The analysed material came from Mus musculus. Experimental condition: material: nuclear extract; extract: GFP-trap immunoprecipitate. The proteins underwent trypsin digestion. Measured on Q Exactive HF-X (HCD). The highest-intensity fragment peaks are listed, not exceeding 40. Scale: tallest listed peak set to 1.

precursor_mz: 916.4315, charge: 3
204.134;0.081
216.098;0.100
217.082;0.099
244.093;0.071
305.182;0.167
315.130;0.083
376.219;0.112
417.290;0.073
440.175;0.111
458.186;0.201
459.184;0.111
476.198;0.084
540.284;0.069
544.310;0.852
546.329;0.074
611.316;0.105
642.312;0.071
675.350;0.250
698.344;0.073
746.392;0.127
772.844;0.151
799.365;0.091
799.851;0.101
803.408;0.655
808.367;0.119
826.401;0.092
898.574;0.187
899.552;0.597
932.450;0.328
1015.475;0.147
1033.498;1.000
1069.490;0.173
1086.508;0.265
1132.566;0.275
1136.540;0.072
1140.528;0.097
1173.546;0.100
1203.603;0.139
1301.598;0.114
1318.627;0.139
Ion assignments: {"y2 +GK": 204.134, "y3 +T": 305.182, "y4 +A": 376.219, "y6 +PA": 544.310, "y7 +M": 675.350, "y8 +A": 746.392, "y9 +G": 803.408, "y10 +E": 932.450, "y11 +T": 1033.498, "y12 +V": 1132.566, "y13 +A": 1203.603, "y14 +D": 1318.627, "y23^2": 1136.540, "b2 +SE": 217.082, "b5 +GTT": 476.198, "b10": 1015.475, "b11 +A": 1086.508, "b12 +S": 1173.546, "b13 +Q": 1301.598, "b15^2 +QD": 772.844, "b16^2 +A": 808.367, "b5-18": 458.186, "b16-18^2": 799.365, "b16-17^2": 799.851, "internal-SQ": 216.098, "internal-QD": 244.093, "internal-QDA": 315.130, "internal-SQQD": 459.184, "internal-PEKNAA": 611.316}
Candidate sequences:
#1 SEGTTPEKNAASQQDAVTEGAMPAATGK - 99%
Theoretical neutral mass: 2746.2716 Da
Intensity explained: 79%
Bond coverage: 18 of 27
Protein match: Myb-binding protein 1A (Mybbp1a, Q7TPV4)
Location: 1187-1214
Taxon: Mus musculus
Precursor neutral mass: 2746.273 Da
Residues the ladder does not order: S1-E2, G3-T5, P6-A10, P23-A24, G27-K28